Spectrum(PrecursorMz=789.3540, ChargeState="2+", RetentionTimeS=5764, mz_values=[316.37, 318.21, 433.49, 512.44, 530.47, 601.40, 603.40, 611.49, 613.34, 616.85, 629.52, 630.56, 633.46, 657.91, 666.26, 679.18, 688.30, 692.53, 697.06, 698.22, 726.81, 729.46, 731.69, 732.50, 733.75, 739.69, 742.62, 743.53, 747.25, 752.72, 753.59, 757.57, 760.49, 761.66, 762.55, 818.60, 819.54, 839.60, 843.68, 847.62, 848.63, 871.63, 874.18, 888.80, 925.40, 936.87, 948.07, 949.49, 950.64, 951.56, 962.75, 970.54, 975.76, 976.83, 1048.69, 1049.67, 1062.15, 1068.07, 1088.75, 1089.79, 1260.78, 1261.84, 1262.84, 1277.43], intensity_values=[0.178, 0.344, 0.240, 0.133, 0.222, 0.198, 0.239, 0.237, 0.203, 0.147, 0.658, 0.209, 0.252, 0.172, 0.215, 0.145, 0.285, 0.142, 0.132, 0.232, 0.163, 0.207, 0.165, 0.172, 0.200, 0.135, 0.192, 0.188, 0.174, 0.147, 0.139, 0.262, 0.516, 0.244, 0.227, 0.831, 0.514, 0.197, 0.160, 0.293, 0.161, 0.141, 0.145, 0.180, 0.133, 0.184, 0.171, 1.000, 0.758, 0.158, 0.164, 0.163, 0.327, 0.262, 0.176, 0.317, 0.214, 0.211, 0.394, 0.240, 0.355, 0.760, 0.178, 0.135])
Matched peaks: [(318.21, "y3 +PDS"), (433.49, "y4 +D"), (603.40, "y6 +LG"), (731.69, "y7 +Q"), (818.60, "y8 +S"), (949.49, "y9 +M"), (1048.69, "y10 +V"), (530.47, "b5"), (629.52, "b6 +V"), (760.49, "b7 +M"), (847.62, "b8 +S"), (975.76, "b9 +Q"), (1088.75, "b10 +L"), (1260.78, "b12 +GD"), (512.44, "b5-H2O"), (611.49, "b6-H2O"), (742.62, "b7-H2O"), (601.40, "a6"), (630.56, "b6 isotope"), (761.66, "b7 isotope"), (819.54, "y8 isotope"), (848.63, "b8 isotope"), (950.64, "y9 isotope"), (1089.79, "b10 isotope")]
Sequence: TAEDLVMSQLGDPDS [confident, 99%]
Theoretical neutral mass: 1576.6927 Da
Mass error: +0.5 ppm
Cleavages seen: 8 of 14
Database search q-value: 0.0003
Measured neutral mass: 1576.693 Da
Stretches of unproven order: T1-L5, P13-S15

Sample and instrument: Sample organism: Haloferax volcanii. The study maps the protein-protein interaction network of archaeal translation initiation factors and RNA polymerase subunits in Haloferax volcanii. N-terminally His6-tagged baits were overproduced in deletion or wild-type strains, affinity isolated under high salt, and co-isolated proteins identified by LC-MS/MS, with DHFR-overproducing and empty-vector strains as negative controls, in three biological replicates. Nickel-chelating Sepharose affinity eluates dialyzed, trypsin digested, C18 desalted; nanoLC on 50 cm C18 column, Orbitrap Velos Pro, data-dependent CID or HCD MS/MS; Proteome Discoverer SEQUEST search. Sample conditions: material: cytoplasmic extract, nickel affinity eluate; extract: His6-tag co-affinity isolation, tryptic digest. Digested with trypsin. Instrument used: LTQ Orbitrap Velos. Fragmentation used: CID. Expect fragment mass errors of up to 0.5 m/z.